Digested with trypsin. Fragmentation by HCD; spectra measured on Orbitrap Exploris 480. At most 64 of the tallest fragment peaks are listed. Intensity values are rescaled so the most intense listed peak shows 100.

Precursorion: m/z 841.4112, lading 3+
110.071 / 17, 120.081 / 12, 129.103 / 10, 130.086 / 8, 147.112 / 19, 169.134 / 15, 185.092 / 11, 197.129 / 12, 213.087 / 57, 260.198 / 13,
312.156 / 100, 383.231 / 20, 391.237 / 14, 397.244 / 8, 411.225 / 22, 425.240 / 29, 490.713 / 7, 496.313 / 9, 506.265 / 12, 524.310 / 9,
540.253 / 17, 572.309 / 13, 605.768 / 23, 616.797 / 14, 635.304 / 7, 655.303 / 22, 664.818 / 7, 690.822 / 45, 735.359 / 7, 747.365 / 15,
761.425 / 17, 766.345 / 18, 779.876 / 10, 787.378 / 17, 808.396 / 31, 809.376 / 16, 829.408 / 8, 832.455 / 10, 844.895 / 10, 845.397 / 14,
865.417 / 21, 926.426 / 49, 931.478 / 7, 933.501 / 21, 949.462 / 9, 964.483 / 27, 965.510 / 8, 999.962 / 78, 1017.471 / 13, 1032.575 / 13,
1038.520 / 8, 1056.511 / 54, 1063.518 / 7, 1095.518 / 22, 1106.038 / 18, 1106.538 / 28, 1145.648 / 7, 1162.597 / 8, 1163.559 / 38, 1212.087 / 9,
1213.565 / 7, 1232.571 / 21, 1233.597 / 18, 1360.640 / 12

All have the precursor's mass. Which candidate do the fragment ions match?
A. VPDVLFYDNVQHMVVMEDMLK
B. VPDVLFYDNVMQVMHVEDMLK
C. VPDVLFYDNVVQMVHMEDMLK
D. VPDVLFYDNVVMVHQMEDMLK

VPDVLFYDNVQHMVVMEDMLK, listed as A. Per candidate, the matched b and y ions number 29 for A, 21 for B, 22 for C and 22 for D.

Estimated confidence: 0.99
Fragment matches: 110.071 = immonium H | 120.081 = immonium F | 129.103 = y1-H2O | 130.086 = y1-NH3 | 147.112 = y1 | 169.134 = a2 | 185.092 = int(PD-CO) | 197.129 = b2 | 213.087 = int(PD) | 260.198 = y2 | 312.156 = b3 | 383.231 = a4 | 391.237 = y3 | 411.225 = b4 | 425.240 = int(PDVL) | 496.313 = a5 | 506.265 = y4 | 524.310 = b5 | 572.309 = int(PDVLF) | 616.797 = y10^2+ | 635.304 = y5 | 766.345 = y6 | 779.876 = b13^2+ | 787.378 = y13^2+ | 829.408 = b14^2+ | 844.895 = y14^2+ | 845.397 = y14^2+ M+1 | 865.417 = y7 | 926.426 = y15^2+ | 949.462 = b8 | 964.483 = y8 | 999.962 = y16^2+ | 1056.511 = y17^2+ | 1063.518 = b9 | 1095.518 = y9 | 1106.038 = y18^2+ | 1106.538 = y18^2+ M+1 | 1162.597 = b10 | 1163.559 = y19^2+ | 1212.087 = y20^2+ | 1232.571 = y10 | 1360.640 = y11